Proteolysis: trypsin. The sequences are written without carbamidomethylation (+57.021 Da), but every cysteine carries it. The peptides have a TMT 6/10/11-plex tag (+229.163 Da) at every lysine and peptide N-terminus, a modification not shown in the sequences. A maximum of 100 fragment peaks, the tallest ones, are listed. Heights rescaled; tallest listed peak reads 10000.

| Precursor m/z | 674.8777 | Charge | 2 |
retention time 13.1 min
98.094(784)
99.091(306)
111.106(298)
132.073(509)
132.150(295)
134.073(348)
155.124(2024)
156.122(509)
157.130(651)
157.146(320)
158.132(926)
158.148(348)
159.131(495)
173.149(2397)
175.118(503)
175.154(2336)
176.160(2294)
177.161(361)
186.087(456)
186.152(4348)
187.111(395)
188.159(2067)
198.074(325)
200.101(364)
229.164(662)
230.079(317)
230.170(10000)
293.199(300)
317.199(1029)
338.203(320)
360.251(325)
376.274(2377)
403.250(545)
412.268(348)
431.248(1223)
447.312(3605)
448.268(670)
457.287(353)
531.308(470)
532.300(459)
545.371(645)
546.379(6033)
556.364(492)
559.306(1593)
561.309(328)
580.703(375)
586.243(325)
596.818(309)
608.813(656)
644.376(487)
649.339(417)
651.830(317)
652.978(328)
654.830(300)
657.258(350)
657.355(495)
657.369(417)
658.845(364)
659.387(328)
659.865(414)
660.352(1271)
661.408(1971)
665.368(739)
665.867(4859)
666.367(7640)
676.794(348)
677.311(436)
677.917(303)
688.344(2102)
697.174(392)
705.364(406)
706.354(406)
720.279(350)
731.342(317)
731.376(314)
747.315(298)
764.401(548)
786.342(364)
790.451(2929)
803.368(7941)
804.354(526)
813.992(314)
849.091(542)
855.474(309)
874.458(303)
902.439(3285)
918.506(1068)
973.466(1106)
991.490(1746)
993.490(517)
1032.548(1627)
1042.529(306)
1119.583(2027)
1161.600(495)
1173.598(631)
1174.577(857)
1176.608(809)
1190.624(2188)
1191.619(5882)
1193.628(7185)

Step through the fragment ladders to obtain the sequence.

The neutral mass calculated from the precursor m/z 674.8777 and charge 2+ is 1347.741 Da.

y ions, from the C-terminus, starting at water plus a proton (19.018):
y1 376.274: +357.256 = K(+229.16)
y2 447.312: +71.038 = A
y3 546.379: +99.067 = V
y4 661.408: +115.029 = D
y5 790.451: +129.043 = E
y6 918.506: +128.055 = Q
y7 1032.548: +114.042 = N
Interval from the last y ion to the full peptide (MH+): 316.20 = S with the terminal +229.16

b ions read from the N-terminal end; the starting point is a proton (1.007):
b1 317.199: +316.192 = S with the terminal +229.16
b2 431.248: +114.049 = N
b3 559.306: +128.058 = Q
b4 688.344: +129.038 = E
b5 803.368: +115.024 = D
b6 902.439: +99.071 = V
b7 973.466: +71.027 = A
What is left from the last b ion to MH+ less water: 357.27 = K(+229.16)

Peptide: SNQEDVAK | calculated mass: 1347.740 Da.

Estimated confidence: 99%
What each peak is:
tag ion: 230.170
b1: 317.199
y1: 376.274
a2: 403.250
b2: 431.248
y2: 447.312
a3: 531.308
y3: 546.379
b3: 559.306
y4-NH3: 644.376
a4: 660.352
y4: 661.408
parent-H2O++: 665.867
parent-NH3++: 666.367
b4: 688.344
b5-NH3: 786.342
y5: 790.451
b5: 803.368
b6: 902.439
y6: 918.506
b7: 973.466
y7: 1032.548